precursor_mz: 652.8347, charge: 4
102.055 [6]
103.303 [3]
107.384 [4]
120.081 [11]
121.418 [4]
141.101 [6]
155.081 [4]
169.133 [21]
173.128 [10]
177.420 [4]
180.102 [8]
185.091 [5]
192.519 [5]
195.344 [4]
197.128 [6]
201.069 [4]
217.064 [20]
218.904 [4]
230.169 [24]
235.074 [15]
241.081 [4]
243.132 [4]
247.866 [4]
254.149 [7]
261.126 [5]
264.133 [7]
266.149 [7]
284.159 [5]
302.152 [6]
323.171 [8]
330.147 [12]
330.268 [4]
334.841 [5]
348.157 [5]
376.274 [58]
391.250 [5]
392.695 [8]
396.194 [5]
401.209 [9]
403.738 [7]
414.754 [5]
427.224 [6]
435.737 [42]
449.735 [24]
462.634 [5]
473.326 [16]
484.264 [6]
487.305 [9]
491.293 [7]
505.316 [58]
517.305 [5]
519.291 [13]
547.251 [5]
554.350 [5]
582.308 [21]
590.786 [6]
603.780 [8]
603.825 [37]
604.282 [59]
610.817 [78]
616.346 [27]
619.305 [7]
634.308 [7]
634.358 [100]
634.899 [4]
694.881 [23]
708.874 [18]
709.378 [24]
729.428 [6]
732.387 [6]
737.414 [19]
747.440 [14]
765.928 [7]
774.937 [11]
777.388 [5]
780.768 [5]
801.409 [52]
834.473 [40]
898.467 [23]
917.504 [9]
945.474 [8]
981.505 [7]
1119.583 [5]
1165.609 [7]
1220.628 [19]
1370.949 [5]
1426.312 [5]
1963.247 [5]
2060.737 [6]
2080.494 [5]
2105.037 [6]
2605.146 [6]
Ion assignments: 376.274 [y1], 505.316 [y2], 634.358 [y3], 747.440 [y4], 834.473 [y5], 981.505 [y6], 619.305 [b3], 732.387 [b4], 487.305 [y2-H2O], 616.346 [y3-H2O], 729.428 [y4-H2O], 917.504 [y6-CH4SO], 801.409 [b5-H3PO4], 898.467 [b6-H3PO4], 1220.628 [b10-H3PO4], 254.149 [int GPV], 266.149 [int PPA], 323.171 [int PPAG], 330.147 [int IM(+15.99)S-H2O], 348.157 [int IM(+15.99)S], 519.291 [int PPAGPV], 102.055 [imm. E], 230.169 [whole tag]
First choice: (+229.16)-QM(+15.99)NLS(+79.97)PPPAGPVIM(+15.99)SIEEK(+229.16)
Estimated probability: 99%
Modified residues: a TMT 6/10/11-plex tag on the N-terminus, oxidation on M2, phosphorylation on S5, oxidation on M14 and a TMT 6/10/11-plex tag on K19
Chemical formula: C105[13C]8H189N24[15N]2O37PS2
Theoretical neutral mass: 2607.3095 Da
Mass error: +0.1 ppm
Intensity explained: 41%

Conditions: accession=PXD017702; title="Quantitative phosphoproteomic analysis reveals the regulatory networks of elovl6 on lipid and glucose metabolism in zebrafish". Biological source: Danio rerio. Digestion protease: trypsin. Setup: Q Exactive Plus, HCD.